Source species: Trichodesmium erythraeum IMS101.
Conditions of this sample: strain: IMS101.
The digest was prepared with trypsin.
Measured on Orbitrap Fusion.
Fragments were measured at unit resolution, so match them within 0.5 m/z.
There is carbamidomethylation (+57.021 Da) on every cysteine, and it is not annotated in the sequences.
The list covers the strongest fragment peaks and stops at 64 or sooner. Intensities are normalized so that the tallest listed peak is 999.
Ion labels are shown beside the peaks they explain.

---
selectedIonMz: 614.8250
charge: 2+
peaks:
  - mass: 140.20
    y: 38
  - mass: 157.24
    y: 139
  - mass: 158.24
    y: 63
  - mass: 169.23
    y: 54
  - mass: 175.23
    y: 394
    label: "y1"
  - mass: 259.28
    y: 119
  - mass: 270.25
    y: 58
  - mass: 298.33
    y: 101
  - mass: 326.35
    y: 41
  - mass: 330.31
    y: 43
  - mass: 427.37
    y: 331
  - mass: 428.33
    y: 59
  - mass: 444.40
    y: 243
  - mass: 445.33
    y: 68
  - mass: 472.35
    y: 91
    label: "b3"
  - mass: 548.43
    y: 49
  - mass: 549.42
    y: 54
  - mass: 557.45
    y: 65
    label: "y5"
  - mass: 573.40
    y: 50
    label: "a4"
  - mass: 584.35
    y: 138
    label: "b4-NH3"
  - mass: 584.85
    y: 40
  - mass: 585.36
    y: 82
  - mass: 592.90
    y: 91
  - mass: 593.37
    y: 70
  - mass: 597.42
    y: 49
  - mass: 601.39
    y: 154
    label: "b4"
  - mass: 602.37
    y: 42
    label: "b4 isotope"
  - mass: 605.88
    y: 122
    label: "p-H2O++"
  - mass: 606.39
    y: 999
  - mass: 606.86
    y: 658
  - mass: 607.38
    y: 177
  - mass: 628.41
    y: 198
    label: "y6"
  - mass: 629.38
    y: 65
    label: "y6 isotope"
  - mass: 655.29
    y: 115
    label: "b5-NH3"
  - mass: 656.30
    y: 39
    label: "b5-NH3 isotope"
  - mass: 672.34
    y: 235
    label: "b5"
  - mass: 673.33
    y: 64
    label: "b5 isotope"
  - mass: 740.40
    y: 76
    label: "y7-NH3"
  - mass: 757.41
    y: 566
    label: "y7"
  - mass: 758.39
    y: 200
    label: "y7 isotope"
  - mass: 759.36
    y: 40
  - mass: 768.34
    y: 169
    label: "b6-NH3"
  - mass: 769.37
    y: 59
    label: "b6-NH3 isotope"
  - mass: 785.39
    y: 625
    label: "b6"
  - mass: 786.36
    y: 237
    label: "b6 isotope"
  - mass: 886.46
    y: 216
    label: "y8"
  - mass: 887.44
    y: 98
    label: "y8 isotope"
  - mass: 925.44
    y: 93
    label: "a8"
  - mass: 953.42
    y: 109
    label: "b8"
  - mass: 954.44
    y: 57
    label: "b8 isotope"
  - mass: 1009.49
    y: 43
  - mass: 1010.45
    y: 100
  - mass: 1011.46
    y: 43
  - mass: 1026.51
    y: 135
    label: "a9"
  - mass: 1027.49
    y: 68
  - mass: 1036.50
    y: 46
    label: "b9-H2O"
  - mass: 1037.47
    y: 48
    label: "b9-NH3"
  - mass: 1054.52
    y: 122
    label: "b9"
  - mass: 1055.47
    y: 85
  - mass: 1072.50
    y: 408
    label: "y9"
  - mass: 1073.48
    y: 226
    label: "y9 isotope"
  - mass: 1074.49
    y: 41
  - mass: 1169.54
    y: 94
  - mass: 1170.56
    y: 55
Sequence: RWEEAIPATR
P(correct): 0.99
Molecular formula: C54H85N17O16
Precursor error: -0.5 ppm
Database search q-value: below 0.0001
Protein: 5-methyltetrahydropteroyltriglutamate--homocysteine methyltransferase (metE, Q117R7)
Location: 723-732
Organism: Trichodesmium erythraeum